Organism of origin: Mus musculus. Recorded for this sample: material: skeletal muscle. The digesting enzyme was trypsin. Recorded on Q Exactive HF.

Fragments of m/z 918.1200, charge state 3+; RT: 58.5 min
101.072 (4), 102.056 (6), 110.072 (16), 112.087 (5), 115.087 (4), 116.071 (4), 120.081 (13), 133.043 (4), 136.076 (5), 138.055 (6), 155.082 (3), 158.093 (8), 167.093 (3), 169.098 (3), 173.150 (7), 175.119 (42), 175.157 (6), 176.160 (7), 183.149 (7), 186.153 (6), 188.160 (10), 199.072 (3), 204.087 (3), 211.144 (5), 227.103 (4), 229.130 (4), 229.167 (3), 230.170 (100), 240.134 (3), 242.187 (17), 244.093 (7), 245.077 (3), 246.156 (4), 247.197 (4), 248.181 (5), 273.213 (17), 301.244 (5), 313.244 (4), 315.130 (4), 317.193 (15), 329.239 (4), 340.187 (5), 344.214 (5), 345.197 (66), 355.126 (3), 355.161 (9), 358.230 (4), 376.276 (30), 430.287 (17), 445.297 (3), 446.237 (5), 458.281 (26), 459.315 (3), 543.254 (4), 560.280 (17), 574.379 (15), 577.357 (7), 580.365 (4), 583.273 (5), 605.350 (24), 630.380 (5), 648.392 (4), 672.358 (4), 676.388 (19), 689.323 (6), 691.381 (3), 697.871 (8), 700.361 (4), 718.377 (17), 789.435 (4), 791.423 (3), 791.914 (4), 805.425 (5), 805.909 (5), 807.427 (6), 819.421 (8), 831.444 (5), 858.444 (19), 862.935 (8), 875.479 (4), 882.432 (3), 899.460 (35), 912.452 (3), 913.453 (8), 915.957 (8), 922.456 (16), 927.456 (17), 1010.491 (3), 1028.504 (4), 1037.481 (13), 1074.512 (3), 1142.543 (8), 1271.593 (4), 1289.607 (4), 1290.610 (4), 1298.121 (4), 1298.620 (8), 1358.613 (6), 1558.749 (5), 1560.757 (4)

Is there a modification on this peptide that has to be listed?
Yes, list a TMT 6/10/11-plex tag on the N-terminus and a TMT 6/10/11-plex tag on K8.

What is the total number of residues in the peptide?
Peptide length = 20 residues.

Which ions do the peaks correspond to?
102.056 imm(E), 112.087 imm(R-NH3), 120.081 imm(F), 158.093 y1-NH3, 175.119 y1, 183.149 int PI-CO, 211.144 int PI, 227.103 int EP, 229.130 y2-NH3, 230.170 intact tag, 244.093 int EN, 246.156 y2, 315.130 int NEA, 317.193 y3, 340.187 int EPI, 345.197 b1, 430.287 a2, 445.297 int K[+229.1629]S, 446.237 y4, 458.281 b2, 543.254 y5-NH3, 560.280 y5, 577.357 a3, 583.273 int PIENE, 605.350 b3, 648.392 a4, 676.388 b4, 689.323 y6, 697.871 b8++, 805.909 b10++, 807.427 b5, 858.444 y13++, 862.935 b11++, 882.432 y8-NH3, 899.460 y8, 912.452 p-NH3+++, 915.957 y14++, 922.456 b6, 927.456 b12++, 1010.491 y9-H2O, 1028.504 y9, 1037.481 b7, 1074.512 y17++, 1142.543 y10, 1271.593 y11, 1358.613 y12

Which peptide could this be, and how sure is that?
1) [+229.1629]-DIFAMDDK[+229.1629]SENEPIENEAAR 0.90

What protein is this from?
Succinate--CoA ligase [GDP-forming] subunit beta, mitochondrial (Suclg2, Q9Z2I8), residues 273 to 292.

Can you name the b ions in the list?
b1, b2, b3, b4, b5, b6, b7, b8, b10, b11 and b12.

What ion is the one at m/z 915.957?
The peak at m/z 915.957 is the ion y14++, which here means the last 14 residues (DKSENEPIENEAAR), charge 2+.